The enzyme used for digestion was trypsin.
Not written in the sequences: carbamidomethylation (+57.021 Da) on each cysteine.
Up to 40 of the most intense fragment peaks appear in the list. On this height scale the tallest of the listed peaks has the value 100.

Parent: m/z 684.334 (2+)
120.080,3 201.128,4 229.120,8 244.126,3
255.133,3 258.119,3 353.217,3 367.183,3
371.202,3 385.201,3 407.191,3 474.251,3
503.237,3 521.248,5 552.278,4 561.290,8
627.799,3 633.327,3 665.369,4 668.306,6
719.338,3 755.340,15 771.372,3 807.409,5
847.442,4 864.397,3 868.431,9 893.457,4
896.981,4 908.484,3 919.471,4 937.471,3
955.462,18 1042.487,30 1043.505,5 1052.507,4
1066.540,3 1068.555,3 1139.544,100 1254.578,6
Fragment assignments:
521.248 y4
668.306 y5 +F
755.340 y6 +S
868.431 y7 +L
955.462 y8 +S
1042.487 y9 +S
1139.544 y10 +P
1254.578 y11 +D
627.799 y11^2
229.120 b2 +ID
847.442 b8
503.237 y4-H2O
937.471 y8-H2O
561.290 y10-H2O^2
201.128 a2
385.201 int. PSSL
120.080 Imm-F
1043.505 y9 isotope
Assignment: IDPSSLSFGMWK
Match probability: 99%
Modified residues: none
Bond coverage: 8 of 11
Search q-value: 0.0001
Order not shown by the fragments: G9-K12